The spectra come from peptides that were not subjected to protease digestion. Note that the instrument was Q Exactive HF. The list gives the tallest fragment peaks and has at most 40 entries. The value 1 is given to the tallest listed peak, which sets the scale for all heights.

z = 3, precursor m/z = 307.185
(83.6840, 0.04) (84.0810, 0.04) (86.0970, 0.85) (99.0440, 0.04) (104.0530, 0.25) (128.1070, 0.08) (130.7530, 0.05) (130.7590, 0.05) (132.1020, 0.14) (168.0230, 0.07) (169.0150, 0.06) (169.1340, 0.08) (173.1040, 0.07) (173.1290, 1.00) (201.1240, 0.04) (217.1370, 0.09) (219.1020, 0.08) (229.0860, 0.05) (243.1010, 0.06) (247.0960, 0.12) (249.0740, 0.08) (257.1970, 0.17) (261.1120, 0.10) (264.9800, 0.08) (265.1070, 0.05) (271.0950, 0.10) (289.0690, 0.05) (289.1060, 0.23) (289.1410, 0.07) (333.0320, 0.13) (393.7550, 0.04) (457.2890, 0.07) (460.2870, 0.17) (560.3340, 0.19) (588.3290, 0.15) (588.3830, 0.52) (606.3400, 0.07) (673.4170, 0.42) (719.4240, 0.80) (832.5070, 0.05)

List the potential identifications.
SIMKRTAL
Confidence: secure, 99%
Next best: none in contention

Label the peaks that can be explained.
132.1020 [y1], 460.2870 [y4], 588.3830 [y5], 719.4240 [y6], 832.5070 [y7], 201.1240 [b2], 173.1290 [a2], 457.2890 [int KRTA], 84.0810 [K-NH3 immonium], 86.0970 [L/I immonium], 104.0530 [M immonium]